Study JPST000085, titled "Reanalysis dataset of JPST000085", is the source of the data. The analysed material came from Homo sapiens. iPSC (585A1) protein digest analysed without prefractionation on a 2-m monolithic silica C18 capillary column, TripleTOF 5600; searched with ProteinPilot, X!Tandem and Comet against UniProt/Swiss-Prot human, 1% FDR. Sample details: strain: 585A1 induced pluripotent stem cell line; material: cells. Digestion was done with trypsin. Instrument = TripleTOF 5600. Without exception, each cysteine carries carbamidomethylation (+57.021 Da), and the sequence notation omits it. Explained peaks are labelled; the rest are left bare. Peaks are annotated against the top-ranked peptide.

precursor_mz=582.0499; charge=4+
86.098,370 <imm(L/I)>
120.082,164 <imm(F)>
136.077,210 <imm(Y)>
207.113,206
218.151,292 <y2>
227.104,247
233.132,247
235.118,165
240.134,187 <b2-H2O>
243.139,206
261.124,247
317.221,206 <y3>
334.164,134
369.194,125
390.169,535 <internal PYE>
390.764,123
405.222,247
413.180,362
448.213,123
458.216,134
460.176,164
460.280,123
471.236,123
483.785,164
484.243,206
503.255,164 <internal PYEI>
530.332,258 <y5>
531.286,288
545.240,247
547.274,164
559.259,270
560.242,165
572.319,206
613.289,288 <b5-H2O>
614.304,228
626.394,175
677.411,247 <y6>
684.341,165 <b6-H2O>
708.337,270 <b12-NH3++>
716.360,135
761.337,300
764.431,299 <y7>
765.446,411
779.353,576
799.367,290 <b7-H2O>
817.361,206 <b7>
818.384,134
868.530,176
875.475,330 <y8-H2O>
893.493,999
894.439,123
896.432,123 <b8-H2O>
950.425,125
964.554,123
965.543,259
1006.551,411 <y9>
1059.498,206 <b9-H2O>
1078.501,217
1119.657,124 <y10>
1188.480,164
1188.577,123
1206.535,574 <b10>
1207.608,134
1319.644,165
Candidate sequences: {"EKFPEADPYEIIESFNVVAK": 0.90}
Precursor mass error: +5.5 ppm
Backbone bonds with an ion: 8 of 19
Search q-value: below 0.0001
From protein: Polyribonucleotide nucleotidyltransferase 1, mitochondrial (PNPT1, Q8TCS8)
Location: 326-345
Neutral mass: 2324.170 Da